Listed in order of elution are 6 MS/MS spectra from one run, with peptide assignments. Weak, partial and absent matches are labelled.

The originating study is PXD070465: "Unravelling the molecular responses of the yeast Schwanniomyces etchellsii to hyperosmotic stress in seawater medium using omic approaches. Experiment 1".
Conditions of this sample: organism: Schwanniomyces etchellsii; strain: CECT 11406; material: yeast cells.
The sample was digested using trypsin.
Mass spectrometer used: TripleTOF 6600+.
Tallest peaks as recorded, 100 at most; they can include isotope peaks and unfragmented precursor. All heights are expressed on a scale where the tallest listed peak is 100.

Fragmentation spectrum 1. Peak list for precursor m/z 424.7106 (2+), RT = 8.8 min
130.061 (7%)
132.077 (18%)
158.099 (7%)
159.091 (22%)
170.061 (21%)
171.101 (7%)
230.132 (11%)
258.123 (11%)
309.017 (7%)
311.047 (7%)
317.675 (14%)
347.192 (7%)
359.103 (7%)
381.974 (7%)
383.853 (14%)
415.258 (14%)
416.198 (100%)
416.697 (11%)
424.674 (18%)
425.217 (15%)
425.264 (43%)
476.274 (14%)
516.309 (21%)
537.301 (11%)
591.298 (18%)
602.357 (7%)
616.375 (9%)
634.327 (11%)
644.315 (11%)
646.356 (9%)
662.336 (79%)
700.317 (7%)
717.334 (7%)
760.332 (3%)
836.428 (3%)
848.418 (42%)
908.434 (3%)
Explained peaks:
* 476.274 = y4
* 591.298 = y5 +D
* 662.336 = y6 +A
* 258.123 = b2 +WA
* 644.315 = y6-H2O
* 230.132 = a2
* 416.198 = parent-NH3^2+
* 848.418 = parent
* 159.091 = imm W
* 416.697 = parent-NH3^2+ 13C
Matches:
#1 WADETVK 65%
#2 something unlisted 35%
Neutral mass: 847.407 Da

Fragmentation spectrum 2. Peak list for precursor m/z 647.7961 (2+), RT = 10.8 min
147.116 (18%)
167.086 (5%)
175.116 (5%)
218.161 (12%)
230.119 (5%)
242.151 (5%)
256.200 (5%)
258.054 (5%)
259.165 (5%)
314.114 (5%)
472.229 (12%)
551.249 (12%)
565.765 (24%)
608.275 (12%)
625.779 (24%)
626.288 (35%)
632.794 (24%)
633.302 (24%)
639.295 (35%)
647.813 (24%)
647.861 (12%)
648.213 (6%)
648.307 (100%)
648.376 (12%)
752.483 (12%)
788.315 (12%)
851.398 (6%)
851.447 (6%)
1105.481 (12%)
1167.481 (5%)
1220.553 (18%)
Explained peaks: no ion series assigned
Matches: no confident match
Neutral mass: 1293.578 Da

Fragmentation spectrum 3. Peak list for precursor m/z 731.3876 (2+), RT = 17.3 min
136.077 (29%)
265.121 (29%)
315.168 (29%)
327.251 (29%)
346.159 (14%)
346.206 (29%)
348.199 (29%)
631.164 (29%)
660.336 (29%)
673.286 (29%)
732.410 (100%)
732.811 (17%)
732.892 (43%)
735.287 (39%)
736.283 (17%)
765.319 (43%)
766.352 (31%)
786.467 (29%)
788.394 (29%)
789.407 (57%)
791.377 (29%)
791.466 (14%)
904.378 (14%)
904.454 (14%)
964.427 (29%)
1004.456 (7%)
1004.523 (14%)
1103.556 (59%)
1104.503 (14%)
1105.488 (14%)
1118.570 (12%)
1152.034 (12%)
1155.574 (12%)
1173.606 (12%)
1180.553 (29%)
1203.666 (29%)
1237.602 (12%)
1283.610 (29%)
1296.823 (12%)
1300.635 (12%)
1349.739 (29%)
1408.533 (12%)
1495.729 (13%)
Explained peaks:
* 346.206 = y3 +AQK
* 660.336 = y6 +ANE
* 788.394 = y7 +Q
Matches:
#1 LFVSNLQANEAQK 65%
#2 something unlisted 35%
Neutral mass: 1460.761 Da

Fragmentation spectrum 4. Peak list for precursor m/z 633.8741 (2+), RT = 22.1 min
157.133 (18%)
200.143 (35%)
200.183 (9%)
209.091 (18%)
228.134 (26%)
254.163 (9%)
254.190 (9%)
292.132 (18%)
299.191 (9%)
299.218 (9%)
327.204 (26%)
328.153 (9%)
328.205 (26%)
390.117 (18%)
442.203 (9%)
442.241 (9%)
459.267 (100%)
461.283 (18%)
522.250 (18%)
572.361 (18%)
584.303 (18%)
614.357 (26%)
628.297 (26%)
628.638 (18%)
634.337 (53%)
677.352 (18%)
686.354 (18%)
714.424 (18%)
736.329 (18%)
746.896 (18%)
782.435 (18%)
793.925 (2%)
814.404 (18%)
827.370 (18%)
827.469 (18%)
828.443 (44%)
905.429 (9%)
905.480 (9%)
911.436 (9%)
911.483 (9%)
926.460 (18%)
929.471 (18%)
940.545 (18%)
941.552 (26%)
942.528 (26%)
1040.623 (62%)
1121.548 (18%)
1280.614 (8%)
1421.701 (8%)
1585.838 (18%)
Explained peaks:
* 614.357 = y6
* 827.469 = y8 +NV
* 940.545 = y9 +L
* 228.134 = b2 +NL
* 327.204 = b3 +V
* 200.143 = a2
Matches:
#1 NLVLNVPSSVPK 70%
#2 something unlisted 30%
Neutral mass: 1265.734 Da

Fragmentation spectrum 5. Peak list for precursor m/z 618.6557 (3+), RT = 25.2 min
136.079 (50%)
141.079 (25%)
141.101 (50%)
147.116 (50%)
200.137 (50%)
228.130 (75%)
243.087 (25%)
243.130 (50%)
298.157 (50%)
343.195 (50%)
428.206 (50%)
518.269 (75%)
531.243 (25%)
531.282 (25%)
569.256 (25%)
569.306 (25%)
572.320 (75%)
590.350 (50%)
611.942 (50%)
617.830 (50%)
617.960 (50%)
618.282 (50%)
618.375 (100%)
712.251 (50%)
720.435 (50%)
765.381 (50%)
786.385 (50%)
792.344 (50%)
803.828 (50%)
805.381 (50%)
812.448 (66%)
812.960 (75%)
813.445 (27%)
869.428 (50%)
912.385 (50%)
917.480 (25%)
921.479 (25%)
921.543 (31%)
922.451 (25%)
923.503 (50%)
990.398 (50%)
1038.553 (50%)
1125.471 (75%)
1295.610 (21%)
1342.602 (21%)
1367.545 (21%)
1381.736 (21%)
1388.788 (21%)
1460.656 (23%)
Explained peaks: no ion series assigned
Matches: no reliable match
Neutral mass: 1852.945 Da

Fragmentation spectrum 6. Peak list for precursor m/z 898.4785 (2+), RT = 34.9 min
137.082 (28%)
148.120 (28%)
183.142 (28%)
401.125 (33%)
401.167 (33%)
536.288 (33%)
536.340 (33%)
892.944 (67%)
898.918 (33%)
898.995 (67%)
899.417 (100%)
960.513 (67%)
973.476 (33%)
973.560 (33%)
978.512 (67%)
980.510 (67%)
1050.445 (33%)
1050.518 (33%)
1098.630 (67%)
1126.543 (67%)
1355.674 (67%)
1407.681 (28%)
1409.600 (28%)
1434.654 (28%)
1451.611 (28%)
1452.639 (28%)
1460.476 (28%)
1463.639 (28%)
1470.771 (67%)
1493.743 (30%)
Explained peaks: no ion series assigned
Matches: unassigned
Neutral mass: 1794.942 Da